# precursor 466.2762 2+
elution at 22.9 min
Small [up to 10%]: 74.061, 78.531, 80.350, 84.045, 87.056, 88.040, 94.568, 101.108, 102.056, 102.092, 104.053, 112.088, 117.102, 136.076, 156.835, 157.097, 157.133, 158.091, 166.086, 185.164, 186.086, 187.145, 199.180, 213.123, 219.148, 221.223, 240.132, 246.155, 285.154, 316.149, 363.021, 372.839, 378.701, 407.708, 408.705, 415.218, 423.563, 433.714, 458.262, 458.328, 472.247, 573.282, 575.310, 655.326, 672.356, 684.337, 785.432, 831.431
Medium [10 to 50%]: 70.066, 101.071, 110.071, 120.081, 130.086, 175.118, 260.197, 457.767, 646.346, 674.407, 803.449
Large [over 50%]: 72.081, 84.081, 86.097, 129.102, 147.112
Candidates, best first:
1. KETDVVLK, 0.98
Modifications: none; Elemental formula: C41H74N10O14; Calculated mass: 930.5386 Da; Precursor error: -0.8 ppm; Share of listed intensity explained: 67%; Cleavages seen: 6 of 7; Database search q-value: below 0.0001; Species: Homo sapiens; Neutral mass: 930.538 Da; Order not fixed by the main ion series: T3-D4
Peaks accounted for: Imm-V (72.081), Imm-T (74.061), Imm-E-H2O (84.045), Imm-K-NH3 (84.081), Imm-L/I (86.097), Imm-D (88.040), a1 (101.108), Imm-E (102.056), y1-H2O (129.102), y1-NH3 (130.086), y1 (147.112), b2-H2O (240.132), y2 (260.197), internal-TDV (316.149), internal-TDVV (415.218), parent-NH3^2 (457.767), y4 (458.328), b5 (573.282), b6-NH3 (655.326), b6 (672.356), y6 (674.407), b7 (785.432), y7 (803.449)

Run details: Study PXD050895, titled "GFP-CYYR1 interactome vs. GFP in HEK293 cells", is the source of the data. Sample from Homo sapiens. Experimental condition: strain: HEK293; material: cell lysate; extract: GFP-Trap affinity pull-down. Protein digestion was performed with trypsin. Note that the data were acquired on Q Exactive HF-X with HCD fragmentation.